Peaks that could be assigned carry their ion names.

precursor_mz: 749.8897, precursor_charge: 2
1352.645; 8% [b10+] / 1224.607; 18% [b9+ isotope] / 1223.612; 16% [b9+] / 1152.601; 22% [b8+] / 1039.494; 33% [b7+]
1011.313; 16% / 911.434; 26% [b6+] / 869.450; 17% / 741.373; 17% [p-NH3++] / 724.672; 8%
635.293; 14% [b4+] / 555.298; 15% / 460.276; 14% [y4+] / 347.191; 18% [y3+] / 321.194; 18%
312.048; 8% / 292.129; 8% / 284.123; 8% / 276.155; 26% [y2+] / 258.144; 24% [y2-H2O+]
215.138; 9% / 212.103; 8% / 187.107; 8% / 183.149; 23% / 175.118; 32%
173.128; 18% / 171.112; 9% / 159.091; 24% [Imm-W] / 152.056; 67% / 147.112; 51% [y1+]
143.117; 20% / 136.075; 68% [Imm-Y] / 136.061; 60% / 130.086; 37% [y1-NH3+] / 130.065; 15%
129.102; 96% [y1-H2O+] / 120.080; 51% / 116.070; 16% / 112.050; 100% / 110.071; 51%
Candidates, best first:
1. RYWELYQLAEK (confidence 0.99)
Mass error: +2.2 ppm; Cleavages seen: 6 of 10; Taxon: Caulobacter vibrioides; Residues the ladder does not order: R1-E4, L5-Y6

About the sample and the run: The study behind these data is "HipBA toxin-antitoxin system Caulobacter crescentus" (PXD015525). The sample derives from Caulobacter vibrioides NA1000. Proteolysis was carried out with trypsin. Mass spectrometer: Q Exactive. Fragmentation method: HCD.